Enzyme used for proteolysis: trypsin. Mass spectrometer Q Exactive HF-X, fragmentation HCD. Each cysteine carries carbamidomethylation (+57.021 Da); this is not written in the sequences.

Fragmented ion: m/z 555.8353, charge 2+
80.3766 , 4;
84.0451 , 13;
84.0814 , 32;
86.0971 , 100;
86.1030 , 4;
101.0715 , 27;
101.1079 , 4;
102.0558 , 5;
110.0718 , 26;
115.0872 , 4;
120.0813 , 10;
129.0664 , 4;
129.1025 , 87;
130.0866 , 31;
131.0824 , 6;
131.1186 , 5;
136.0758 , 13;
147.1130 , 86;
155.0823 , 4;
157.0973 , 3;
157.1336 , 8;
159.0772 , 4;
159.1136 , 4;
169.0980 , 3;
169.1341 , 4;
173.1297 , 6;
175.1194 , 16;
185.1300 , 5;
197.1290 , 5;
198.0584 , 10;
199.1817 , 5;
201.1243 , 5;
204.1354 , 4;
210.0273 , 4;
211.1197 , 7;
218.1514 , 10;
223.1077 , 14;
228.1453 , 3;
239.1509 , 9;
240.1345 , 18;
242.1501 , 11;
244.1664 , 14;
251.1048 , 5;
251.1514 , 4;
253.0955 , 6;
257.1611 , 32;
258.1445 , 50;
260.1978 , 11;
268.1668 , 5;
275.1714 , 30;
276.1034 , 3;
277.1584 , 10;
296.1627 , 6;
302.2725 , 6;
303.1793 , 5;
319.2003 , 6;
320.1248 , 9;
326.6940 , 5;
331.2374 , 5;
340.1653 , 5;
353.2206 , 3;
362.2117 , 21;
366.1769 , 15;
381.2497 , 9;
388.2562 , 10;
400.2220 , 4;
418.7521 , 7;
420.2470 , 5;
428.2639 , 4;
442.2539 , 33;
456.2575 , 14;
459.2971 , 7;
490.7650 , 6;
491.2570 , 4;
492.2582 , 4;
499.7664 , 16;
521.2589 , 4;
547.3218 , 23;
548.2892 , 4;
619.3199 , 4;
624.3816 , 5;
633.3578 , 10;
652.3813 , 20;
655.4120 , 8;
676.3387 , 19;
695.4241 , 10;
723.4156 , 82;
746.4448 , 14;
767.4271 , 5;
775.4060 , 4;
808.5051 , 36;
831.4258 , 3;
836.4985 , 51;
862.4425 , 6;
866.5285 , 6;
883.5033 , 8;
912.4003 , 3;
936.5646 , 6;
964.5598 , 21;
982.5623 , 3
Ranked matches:
1. AREVPVAIQK 99%
Formula: C49H87N15O14; Matched intensity: 66%; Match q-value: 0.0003; Precursor neutral mass: 1109.656 Da; Stretches of unproven order: A1-R2, E3-V4
Assigned peaks:
  147.1130 y1 +K
  275.1714 y2 +Q
  388.2562 y3 +I
  459.2971 y4 +A
  655.4120 y6 +PV
  228.1453 b2 +AR
  456.2575 b4 +EV
  277.1584 b5²⁺ +P
  652.3813 b6 +V
  326.6940 b6²⁺
  723.4156 b7 +A
  362.2117 b7²⁺
  836.4985 b8 +I
  418.7521 b8²⁺
  964.5598 b9 +Q
  129.1025 y1-H2O
  130.0866 y1-NH3
  257.1611 y2-H2O
  258.1445 y2-NH3
  211.1197 b2-NH3
  340.1653 b3-NH3
  428.2639 a4
  624.3816 a6
  695.4241 a7
  808.5051 a8
  936.5646 a9
  547.3218 precursor-NH3²⁺
  157.1336 internal-AI-CO
  169.1341 internal-VP-CO
  185.1300 internal-AI
  197.1290 internal-VP
  242.1501 internal-IQ
  268.1668 internal-PVA
  381.2497 internal-PVAI
  84.0451 imm. E-H2O
  84.0814 imm. K-NH3
  86.0971 imm. L/I
  101.0715 imm. Q
  101.1079 imm. K
  102.0558 imm. E
Probably mixed in: IDHLNVTTAK (2+, m/z 556.31): y2 218.1514, y3 319.2003, b3 366.1769, y4 420.2470, y6 633.3578, y7 746.4448, y8 883.5033